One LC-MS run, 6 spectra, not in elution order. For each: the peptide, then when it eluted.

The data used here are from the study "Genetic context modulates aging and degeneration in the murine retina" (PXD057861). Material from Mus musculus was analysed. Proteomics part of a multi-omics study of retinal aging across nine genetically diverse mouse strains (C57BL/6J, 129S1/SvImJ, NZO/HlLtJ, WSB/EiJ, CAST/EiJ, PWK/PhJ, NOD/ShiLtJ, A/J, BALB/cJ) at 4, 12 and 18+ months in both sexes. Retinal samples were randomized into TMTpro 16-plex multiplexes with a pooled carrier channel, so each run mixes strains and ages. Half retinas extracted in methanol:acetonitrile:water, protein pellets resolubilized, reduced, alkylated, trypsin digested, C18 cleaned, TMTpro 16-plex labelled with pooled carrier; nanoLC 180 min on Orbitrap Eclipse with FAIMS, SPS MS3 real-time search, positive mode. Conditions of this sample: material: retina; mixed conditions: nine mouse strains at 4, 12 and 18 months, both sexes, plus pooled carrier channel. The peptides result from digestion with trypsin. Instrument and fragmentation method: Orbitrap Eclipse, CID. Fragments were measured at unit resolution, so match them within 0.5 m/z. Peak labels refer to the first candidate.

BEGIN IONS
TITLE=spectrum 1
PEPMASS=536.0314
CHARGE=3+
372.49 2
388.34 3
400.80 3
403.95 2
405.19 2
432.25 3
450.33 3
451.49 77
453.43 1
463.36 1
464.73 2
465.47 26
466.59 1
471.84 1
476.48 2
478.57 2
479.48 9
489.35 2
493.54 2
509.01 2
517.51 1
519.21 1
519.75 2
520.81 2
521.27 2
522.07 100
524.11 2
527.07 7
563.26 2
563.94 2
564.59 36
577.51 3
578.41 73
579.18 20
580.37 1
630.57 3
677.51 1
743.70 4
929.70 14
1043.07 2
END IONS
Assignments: {"451.49": "y1", "564.59": "y2", "432.25": "y5(2+)", "630.57": "b3", "743.70": "b4", "372.49": "b4(2+)", "400.80": "b5(2+)", "929.70": "b6", "465.47": "b6(2+)", "522.07": "b7(2+)", "578.41": "b8(2+)"}
Candidate: (tmtpro)-VLIIGELLK(tmtpro) (prob. 99%)
Recorded at 130.6 min

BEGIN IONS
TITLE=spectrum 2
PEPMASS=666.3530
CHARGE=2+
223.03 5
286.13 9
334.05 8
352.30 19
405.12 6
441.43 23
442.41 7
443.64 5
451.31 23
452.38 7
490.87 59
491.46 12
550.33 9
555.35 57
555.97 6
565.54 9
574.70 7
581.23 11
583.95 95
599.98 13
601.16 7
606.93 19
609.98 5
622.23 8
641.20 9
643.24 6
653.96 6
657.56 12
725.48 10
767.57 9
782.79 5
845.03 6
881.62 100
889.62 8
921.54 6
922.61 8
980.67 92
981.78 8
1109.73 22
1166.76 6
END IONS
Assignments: {"352.30": "y3", "451.31": "y4", "550.33": "y5", "767.57": "y7", "452.38": "b1", "565.54": "b2", "725.48": "b3", "881.62": "b5", "980.67": "b6", "1109.73": "b7", "1166.76": "b8", "657.56": "precursor-18(2+)", "981.78": "b6 M+1"}
Candidate: (tmtpro)-FLC(cam)GVVEGF (prob. 99%)
Recorded at 136.2 min

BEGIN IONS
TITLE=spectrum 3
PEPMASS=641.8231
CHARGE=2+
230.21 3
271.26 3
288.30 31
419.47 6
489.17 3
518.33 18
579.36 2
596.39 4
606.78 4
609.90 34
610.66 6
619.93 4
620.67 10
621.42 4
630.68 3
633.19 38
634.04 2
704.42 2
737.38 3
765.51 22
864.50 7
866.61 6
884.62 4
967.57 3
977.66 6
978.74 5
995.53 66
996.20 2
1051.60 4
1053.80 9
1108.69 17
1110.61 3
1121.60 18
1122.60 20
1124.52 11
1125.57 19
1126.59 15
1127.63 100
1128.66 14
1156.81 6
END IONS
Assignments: {"288.30": "y2", "518.33": "y4", "704.42": "y6", "864.50": "y7", "419.47": "b1", "579.36": "b2", "765.51": "b4", "866.61": "b5", "995.53": "b6", "1108.69": "b7", "271.26": "y2-17", "977.66": "b6-18", "737.38": "a4", "967.57": "a6", "633.19": "precursor-18(2+)"}
Candidate: (tmtpro)-NC(cam)GETELR (prob. 99%)
Recorded at 33.0 min

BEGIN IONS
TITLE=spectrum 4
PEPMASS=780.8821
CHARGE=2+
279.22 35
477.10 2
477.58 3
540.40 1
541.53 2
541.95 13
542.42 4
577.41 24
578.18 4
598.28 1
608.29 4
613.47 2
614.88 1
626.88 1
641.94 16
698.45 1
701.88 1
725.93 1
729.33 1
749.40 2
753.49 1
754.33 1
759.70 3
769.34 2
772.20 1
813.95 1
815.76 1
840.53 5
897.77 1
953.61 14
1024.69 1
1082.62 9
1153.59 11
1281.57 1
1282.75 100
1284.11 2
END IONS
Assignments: {"279.22": "y2", "608.29": "y5", "698.45": "b3", "840.53": "b5", "953.61": "b6", "1082.62": "b7", "1153.59": "b8", "1282.75": "b9"}
Candidate: (tmtpro)-DFMAALEAEPY (prob. 99%)
Recorded at 130.7 min

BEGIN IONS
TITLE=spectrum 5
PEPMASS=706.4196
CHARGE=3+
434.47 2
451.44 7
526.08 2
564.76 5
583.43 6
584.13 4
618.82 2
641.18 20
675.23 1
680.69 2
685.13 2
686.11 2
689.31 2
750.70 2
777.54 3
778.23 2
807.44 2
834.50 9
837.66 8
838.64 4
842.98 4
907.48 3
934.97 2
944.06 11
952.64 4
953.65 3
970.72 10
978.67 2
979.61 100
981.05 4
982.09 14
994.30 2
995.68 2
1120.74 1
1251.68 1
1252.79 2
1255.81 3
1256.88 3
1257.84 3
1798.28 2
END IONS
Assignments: {"451.44": "y1", "837.66": "y4", "952.64": "y5", "583.43": "b5(2+)", "641.18": "b6(2+)", "777.54": "b8(2+)", "838.64": "y4 M+1", "953.65": "y5 M+1"}
Candidate: (tmtpro)-EALK(tmtpro)DDSWLK(tmtpro) (prob. 99%)
Recorded at 81.0 min

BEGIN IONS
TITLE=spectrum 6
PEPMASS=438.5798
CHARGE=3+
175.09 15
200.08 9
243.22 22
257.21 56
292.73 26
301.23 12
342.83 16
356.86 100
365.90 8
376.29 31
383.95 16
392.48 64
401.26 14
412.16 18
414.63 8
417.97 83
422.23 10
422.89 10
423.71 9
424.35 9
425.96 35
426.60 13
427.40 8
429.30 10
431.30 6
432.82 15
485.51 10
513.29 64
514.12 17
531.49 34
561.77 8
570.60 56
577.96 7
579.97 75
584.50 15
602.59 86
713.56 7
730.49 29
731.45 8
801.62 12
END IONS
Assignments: {"175.09": "y1", "531.49": "y4", "602.59": "y5", "730.49": "y6", "365.90": "y6(2+)", "801.62": "y7", "376.29": "b1", "584.50": "b3", "356.86": "b4(2+)", "392.48": "b5(2+)", "570.60": "b8(2+)", "713.56": "y6-17", "485.51": "a2", "292.73": "b3(2+) or y5-18(2+)", "401.26": "y7(2+) or y3-17", "513.29": "b2 or b7(2+)", "432.82": "precursor-18(3+)", "731.45": "y6 M+1"}
Candidate: (tmtpro)-AHAQALQDR (prob. 99%)
Recorded at 25.5 min